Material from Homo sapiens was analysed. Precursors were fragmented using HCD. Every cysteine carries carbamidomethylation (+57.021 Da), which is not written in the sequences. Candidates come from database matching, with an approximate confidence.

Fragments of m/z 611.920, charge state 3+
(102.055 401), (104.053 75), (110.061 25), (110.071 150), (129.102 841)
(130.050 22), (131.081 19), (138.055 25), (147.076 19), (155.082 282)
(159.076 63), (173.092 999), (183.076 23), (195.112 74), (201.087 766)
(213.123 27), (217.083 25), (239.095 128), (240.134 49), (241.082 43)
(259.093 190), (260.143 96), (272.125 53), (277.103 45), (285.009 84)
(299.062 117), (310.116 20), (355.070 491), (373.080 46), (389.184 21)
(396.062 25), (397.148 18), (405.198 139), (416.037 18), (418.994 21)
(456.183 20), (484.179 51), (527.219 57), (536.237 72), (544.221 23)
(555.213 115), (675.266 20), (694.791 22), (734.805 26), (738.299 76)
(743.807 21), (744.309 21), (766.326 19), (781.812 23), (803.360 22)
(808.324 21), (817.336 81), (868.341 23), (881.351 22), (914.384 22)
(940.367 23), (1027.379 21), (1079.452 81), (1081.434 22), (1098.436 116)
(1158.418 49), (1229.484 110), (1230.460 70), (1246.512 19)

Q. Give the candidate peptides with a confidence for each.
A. AEASSGDHPTDTEMKEE 99%

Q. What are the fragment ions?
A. 277.103 -> y2, 405.198 -> y3, 536.237 -> y4, 766.326 -> y6, 881.351 -> y7, 1079.452 -> y9, 694.791 -> y12²⁺, 738.299 -> y13²⁺, 781.812 -> y14²⁺, 817.336 -> y15²⁺, 201.087 -> b2, 272.125 -> b3, 130.050 -> y1-H2O, 259.093 -> y2-H2O, 808.324 -> y15-H2O²⁺, 183.076 -> b2-H2O, 173.092 -> a2, 131.081 -> int. AS-CO, 159.076 -> int. AS, 217.083 -> int. TD, 260.143 -> int. MK, 310.116 -> int. GDH, 389.184 -> int. EMK, 397.148 -> int. SGDH, 544.221 -> int. PTDTE, 675.266 -> int. PTDTEM, 102.055 -> immonium E, 104.053 -> immonium M, 110.071 -> immonium H

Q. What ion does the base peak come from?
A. You are looking at a2 at m/z 173.092, which corresponds to the first 2 residues (AE), charge 1+, minus CO.